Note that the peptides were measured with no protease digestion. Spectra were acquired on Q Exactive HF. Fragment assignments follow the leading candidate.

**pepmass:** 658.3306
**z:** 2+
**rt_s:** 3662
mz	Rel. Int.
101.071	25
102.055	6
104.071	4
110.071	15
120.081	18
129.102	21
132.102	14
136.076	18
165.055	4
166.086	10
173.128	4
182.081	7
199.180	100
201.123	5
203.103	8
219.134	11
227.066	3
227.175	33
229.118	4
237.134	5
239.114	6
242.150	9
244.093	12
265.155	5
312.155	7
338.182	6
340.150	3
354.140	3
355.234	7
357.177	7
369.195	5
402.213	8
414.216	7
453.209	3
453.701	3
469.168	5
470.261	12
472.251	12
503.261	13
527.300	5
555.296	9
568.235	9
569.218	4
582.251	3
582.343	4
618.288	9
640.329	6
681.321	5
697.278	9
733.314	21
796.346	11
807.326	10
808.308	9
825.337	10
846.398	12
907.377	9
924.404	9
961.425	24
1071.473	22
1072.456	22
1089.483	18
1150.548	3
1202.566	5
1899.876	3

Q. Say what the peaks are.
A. 101.071 imm(Q), 110.071 imm(H), 120.081 imm(F), 166.086 y1, 199.180 a2, 201.123 DI-CO internal, 227.175 b2, 229.118 DI internal, 237.134 HV internal, 239.114 TH internal, 242.150 IQ internal, 244.093 QD internal, 265.155 y2, 338.182 THV internal, 354.140 DTH internal, 355.234 b3, 357.177 IQD internal, 402.213 y3, 453.209 DTHV internal, 469.168 DDTH internal, 470.261 b4, 503.261 y4, 618.288 y5, 733.314 y6, 846.398 y7, 961.425 y8, 1071.473 y9-H2O, 1072.456 y9-NH3, 1089.483 y9, 1202.566 y10

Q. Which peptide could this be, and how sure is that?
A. IIQDIDDTHVF
P(correct): 0.99
Lower-ranked matches: none

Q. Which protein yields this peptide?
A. General transcription factor IIH subunit 5 (GTF2H5, Q6ZYL4, Homo sapiens), residues 34 to 44.

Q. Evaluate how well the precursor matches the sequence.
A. Calculation gives m/z 658.3301, hence an error of +0.8 ppm.

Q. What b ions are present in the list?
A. b2, b3 and b4.

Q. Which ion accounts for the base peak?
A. m/z: 199.180 | Ion: a2 | Description: the first 2 residues (II), charge 1+, minus CO